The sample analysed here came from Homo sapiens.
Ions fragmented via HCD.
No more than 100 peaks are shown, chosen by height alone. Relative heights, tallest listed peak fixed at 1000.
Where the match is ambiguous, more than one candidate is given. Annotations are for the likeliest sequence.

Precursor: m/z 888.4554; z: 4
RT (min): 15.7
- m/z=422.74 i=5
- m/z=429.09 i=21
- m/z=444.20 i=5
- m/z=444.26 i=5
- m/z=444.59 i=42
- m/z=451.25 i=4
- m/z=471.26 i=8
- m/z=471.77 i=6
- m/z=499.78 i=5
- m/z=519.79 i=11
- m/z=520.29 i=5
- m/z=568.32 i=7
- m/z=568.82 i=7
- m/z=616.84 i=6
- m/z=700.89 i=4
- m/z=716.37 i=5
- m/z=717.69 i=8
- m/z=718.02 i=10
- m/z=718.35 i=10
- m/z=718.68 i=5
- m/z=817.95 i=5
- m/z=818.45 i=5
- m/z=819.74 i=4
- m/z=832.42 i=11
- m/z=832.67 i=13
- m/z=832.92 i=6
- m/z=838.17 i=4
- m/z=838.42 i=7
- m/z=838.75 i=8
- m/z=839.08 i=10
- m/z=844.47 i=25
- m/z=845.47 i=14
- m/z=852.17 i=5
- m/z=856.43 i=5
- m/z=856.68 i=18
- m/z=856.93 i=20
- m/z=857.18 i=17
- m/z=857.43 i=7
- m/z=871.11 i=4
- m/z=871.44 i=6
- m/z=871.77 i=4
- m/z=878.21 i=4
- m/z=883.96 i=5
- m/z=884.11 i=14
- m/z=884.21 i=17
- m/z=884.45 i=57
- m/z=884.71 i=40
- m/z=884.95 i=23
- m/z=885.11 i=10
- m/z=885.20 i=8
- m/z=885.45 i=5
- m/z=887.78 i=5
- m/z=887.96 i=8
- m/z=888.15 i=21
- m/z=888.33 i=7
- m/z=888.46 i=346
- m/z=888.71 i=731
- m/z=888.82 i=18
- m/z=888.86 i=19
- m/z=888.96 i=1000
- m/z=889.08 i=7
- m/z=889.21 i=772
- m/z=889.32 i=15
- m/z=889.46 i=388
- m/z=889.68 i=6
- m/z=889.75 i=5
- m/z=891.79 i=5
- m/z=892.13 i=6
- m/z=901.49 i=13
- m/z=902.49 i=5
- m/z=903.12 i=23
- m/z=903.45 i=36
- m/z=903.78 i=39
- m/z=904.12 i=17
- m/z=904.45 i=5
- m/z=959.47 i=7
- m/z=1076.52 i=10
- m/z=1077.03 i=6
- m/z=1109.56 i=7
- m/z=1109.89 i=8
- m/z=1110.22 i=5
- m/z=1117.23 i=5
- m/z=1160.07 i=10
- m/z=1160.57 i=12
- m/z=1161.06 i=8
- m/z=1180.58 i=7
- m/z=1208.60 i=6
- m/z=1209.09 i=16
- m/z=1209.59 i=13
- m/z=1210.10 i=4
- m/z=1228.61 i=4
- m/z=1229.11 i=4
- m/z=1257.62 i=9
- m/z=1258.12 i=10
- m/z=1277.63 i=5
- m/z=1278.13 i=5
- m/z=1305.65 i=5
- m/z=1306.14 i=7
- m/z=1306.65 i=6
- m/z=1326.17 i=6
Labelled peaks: 422.74 = b8++; 471.26 = b9++; 471.77 = b9++ M+1; 519.79 = b10++; 520.29 = b10++ M+1; 568.32 = b11++; 568.82 = b11++ M+1; 616.84 = b12++; 700.89 = b14++; 717.69 = y19+++; 718.02 = y19+++ M+1; 718.35 = y19+++ M+2; 718.68 = y19+++ M+3; 817.95 = b16++; 818.45 = b16++ M+1; 838.42 = y23+++; 838.75 = y23+++ M+1; 839.08 = y23+++ M+2; 844.47 = b8; 845.47 = b8 M+1; 856.43 = y32++++; 856.68 = y32++++ M+1; 856.93 = y32++++ M+2; 857.18 = y32++++ M+3; 883.96 = parent-H2O++++; 884.21 = parent-NH3++++; 884.45 = parent-NH3++++ M+1; 884.71 = parent-NH3++++ M+2; 884.95 = parent-NH3++++ M+3; 888.46 = parent++++; 888.71 = parent++++ M+1; 888.96 = parent++++ M+2; 889.21 = parent++++ M+3; 903.12 = y25+++; 903.45 = y25+++ M+1; 903.78 = y25+++ M+2; 904.12 = y25+++ M+3; 1160.07 = y21++; 1160.57 = y21++ M+1; 1161.06 = y21++ M+2; 1208.60 = y22++; 1305.65 = y24++; 1306.14 = y24++ M+1; 1306.65 = y24++ M+2
Plausible peptides: {"KPPPAPQQPPPPPAPHPQQHPQQHPQNQAHGKG": "90%"}
Explained intensity: 80%
Organism: Homo sapiens